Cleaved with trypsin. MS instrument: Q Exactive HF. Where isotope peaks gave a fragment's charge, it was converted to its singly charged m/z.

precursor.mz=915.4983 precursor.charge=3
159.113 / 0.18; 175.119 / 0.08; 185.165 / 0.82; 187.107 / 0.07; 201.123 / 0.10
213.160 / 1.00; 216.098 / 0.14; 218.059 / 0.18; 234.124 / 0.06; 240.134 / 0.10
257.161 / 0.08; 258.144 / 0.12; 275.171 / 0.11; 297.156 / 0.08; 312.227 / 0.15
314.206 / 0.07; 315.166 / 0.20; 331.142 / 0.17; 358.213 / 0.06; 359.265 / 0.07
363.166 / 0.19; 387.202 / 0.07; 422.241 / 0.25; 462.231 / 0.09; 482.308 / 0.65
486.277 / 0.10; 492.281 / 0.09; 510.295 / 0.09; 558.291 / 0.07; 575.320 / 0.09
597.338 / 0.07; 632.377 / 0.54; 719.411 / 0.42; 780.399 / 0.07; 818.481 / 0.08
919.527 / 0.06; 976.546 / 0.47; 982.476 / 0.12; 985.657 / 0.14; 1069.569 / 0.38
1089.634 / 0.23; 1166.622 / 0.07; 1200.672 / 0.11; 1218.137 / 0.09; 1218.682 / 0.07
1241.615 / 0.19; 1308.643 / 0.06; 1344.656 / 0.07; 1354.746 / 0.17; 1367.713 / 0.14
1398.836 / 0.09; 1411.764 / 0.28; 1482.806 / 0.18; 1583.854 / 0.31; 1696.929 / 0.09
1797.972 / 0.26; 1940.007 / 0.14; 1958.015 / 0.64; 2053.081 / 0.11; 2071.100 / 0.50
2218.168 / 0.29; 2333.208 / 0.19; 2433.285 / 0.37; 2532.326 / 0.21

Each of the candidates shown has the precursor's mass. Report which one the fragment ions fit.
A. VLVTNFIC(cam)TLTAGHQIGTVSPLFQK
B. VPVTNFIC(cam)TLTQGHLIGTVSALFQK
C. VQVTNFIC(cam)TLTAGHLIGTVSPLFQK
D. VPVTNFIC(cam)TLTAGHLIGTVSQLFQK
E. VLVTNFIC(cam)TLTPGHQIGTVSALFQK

Option A, VLVTNFIC(cam)TLTAGHQIGTVSPLFQK. Matched b and y ions by option: 22 for A, 2 for B, 8 for C, 2 for D and 14 for E.

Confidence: confident, 99%
Peak labels: {"internal VS-CO": 159.113, "a2": 185.165, "internal VS": 187.107, "internal VT": 201.123, "b2": 213.160, "internal TN": 216.098, "y2-H2O": 257.161, "y2-NH3": 258.144, "y2": 275.171, "internal VTN-H2O": 297.156, "b3": 312.227, "internal LVT": 314.206, "internal VTN": 315.166, "internal PLF": 358.213, "internal TNF": 363.166, "y3": 422.241, "b5-NH3": 510.295, "y5": 632.377, "y6": 719.411, "y7": 818.481, "y8": 919.527, "y9": 976.546, "y10": 1089.634, "y21++": 1166.622, "y11-NH3": 1200.672, "y12": 1354.746, "y13": 1411.764, "y14": 1482.806, "y15": 1583.854, "y16": 1696.929, "y17": 1797.972, "y18-H2O": 1940.007, "y18": 1958.015, "y19-H2O": 2053.081, "y19": 2071.100, "y20": 2218.168, "y22": 2433.285, "y23": 2532.326}